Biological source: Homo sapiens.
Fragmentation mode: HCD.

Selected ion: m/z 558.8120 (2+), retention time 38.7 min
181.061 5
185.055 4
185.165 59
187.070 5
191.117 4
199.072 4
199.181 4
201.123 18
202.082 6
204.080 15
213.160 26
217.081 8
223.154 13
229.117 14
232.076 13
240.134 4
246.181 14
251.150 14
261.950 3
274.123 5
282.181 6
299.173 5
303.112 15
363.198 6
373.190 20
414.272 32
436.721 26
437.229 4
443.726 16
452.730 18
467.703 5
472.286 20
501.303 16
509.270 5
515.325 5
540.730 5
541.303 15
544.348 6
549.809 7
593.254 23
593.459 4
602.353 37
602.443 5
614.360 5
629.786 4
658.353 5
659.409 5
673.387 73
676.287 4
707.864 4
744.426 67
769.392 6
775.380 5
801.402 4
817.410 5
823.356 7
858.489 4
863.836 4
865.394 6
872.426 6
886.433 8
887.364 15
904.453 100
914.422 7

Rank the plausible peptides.
VLC(cam)AATSPAVK 0.99

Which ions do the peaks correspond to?
a2 = 185.165, internal C(cam)A-CO = 204.080, b2 = 213.160, internal C(cam)A = 232.076, y2 = 246.181, internal LC(cam) = 274.123, internal C(cam)AA = 303.112, b3 = 373.190, y4 = 414.272, y9-H2O^2+ = 443.726, y9^2+ = 452.730, y5 = 501.303, y10^2+ = 509.270, p-H2O^2+ = 549.809, y6 = 602.353, y7 = 673.387, y8 = 744.426, y9 = 904.453

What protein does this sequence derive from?
Transcription factor CP2-like protein 1 (TFCP2L1, Q9NZI6), residues 50 to 60; it is shared, with other genes numbering 1.

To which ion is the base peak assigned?
The ion observed at m/z 904.453 is y9. It represents the last 9 residues (CAATSPAVK), charge 1+.

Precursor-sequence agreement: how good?
Against the calculated m/z of 558.8077, the error is +7.7 ppm.